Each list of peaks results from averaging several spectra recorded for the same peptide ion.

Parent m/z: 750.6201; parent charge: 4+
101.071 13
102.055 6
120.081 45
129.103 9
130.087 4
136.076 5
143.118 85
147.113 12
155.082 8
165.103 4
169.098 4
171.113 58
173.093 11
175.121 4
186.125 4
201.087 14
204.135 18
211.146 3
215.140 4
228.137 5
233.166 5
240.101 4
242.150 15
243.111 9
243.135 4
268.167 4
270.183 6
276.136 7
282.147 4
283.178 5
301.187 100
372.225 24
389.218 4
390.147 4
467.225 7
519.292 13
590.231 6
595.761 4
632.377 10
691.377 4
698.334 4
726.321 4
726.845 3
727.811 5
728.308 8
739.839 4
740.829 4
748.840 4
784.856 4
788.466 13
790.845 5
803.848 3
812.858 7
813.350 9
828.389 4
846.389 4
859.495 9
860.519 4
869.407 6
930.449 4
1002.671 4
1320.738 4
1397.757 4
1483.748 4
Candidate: AVAEGANMPTTIEATELFQQAGVLFAPGK with a potassium ion in place of a proton (+37.956 Da) (unlocalised) [fairly high]
Protein match: NADP-specific glutamate dehydrogenase (gdhA, P00370)
Position in protein: 342-370
Species: Escherichia coli
Marked peaks:
101.071 13 immonium Q
102.055 6 immonium E
120.081 45 immonium F
129.103 9 y_1-H2O
130.087 4 y_1-NH3
136.076 5 ?
143.118 85 a_2
147.113 12 y_1
155.082 8 int PG
165.103 4 ?
169.098 4 int AP
171.113 58 b_2
173.093 11 int AT
175.121 4 ?
186.125 4 y_2-H2O
201.087 14 int AE
204.135 18 y_2
211.146 3 ?
215.140 4 int TI
228.137 5 int AGV
233.166 5 ?
240.101 4 ?
242.150 15 b_3
243.111 9 int GAN
243.135 4 int EL
268.167 4 ?
270.183 6 int GVL
276.136 7 int FQ
282.147 4 ?
283.178 5 y_3-H2O
301.187 100 y_3
372.225 24 y_4
389.218 4 int LFQ
390.147 4 ?
467.225 7 ?
519.292 13 y_5
590.231 6 ?
595.761 4 ?
632.377 10 y_6
691.377 4 ?
698.334 4 ?
726.321 4 b_8-H2O
726.845 3 ?
727.811 5 ?
728.308 8 ?
739.839 4 ?
740.829 4 ?
748.840 4 ?
784.856 4 ?
788.466 13 y_8
790.845 5 ?
803.848 3 ?
812.858 7 ?
813.350 9 ?
828.389 4 ?
846.389 4 ?
859.495 9 ?
860.519 4 ?
869.407 6 ?
930.449 4 ?
1002.671 4 ?
1320.738 4 ?
1397.757 4 ?
1483.748 4 ?

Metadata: Species: Escherichia coli. Fragmentation used: HCD.